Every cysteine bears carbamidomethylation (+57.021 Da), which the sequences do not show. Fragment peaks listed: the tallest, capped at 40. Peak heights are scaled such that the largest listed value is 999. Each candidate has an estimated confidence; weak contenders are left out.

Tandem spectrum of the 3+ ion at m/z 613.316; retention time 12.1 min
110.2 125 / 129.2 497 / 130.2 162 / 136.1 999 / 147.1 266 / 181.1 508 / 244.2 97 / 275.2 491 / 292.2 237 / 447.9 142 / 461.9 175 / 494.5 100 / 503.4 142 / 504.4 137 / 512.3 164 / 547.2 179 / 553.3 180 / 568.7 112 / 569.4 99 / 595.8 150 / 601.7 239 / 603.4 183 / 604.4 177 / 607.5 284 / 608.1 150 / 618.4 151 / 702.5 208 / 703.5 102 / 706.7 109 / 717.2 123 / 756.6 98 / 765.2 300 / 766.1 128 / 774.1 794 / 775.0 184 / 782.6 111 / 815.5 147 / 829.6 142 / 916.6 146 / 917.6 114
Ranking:
  YQGGHNAGHTLVVNDKK, probability 0.99
Chemical formula: C79H124N26O25; Calculated mass: 1836.9231 Da; Matched intensity: 65%; Bonds covered: 8 of 16; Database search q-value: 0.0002; Protein: Adenylosuccinate synthetase (purA, P57629); Neutral mass: 1836.926 Da; Order not shown by the fragments: Y1-Q2, H5-H9, V13-D15
Marked peaks:
H immonium 110.2
y1-H2O 129.2
Y immonium 136.1
y1 147.1
y2 275.2
b2 292.2
b9^2+ 461.9
b10-H2O^2+ 503.4
b10^2+ 512.3
b11^2+ 568.7
y5 603.4
precursor-H2O^3+ 607.5
b12^2+ 618.4
y6 702.5
y6 M+1 703.5
y13^2+ 717.2
y15-H2O^2+ 765.2
y15^2+ 774.1
b15^2+ 782.6
y7 815.5
y8 916.6

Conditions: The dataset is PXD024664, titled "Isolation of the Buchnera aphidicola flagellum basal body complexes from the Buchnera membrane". This one is from Buchnera aphidicola str. APS (Acyrthosiphon pisum). Sample conditions: strain: APS (symbiont of Acyrthosiphon pisum); material: Buchnera cells isolated from pea aphids; host: Acyrthosiphon pisum line LSR1, 4th instar. Peptides were generated by digestion with trypsin. Mass spectrometer: Orbitrap Fusion. Low-resolution MS/MS; allow 0.5 m/z on fragment masses.